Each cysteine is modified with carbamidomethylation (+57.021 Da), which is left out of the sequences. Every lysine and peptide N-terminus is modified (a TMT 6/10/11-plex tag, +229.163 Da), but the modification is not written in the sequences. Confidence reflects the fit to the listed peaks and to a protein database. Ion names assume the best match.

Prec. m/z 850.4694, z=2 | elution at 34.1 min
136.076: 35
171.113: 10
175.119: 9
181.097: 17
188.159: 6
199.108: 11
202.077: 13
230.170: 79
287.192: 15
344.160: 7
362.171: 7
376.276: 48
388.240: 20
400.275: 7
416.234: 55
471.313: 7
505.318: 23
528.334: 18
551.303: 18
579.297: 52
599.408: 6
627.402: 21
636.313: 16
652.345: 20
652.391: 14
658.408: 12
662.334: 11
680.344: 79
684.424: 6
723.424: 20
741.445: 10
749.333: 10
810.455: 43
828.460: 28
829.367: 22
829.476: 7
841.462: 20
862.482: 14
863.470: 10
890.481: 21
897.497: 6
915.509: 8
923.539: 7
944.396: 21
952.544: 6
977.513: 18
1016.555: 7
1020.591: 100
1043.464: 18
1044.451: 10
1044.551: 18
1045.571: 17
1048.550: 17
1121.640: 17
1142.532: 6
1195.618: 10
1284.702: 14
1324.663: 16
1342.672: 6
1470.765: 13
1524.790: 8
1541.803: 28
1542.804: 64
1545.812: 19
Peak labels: 376.28 is y1 +K, 505.32 is y2 +E, 652.39 is y3 +F, 723.42 is y4 +A, 810.46 is y5 +S, 923.54 is y6 +L, 1020.59 is y7 +P, 1121.64 is y8 +T, 1284.70 is y9 +Y, 287.19 is b1 +G, 416.23 is b2 +E, 579.30 is b3 +Y, 680.34 is b4 +T, 890.48 is b6 +PL, 977.51 is b7 +S, 1048.55 is b8 +A, 1195.62 is b9 +F, 1324.66 is b10 +E, 662.33 is b4-H2O, 388.24 is a2, 551.30 is a3, 652.35 is a4, 862.48 is a6, 841.46 is p-H2O²⁺, 171.11 is TP-CO internal, 181.10 is TP-H2O internal, 199.11 is TP internal, 344.16 is YTP-H2O internal, 362.17 is YTP internal, 136.08 is imm. Y, 230.17 is intact tag
Peptide: GEYTPLSAFEK
Assignment confidence: strong, 90%
Next best: GEYTPISAFEK - very weak, 10%
Modifications: only the fixed ones
Chemical formula: C73[13C]8H124N14[15N]2O23
Calculated mass: 1698.9234 Da
Precursor error: +0.5 ppm
Intensity explained: 64%
Bonds covered: 10 of 10

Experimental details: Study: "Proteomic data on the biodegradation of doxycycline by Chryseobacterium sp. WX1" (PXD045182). The sample was sourced from Chryseobacterium sp. P567. Recorded for this sample: strain: WX1; material: cells; time: 24 h; medium: doxycycline degradation medium. The protease used was trypsin. For these measurements the instrument was Orbitrap Exploris 480 and fragmentation was done by HCD.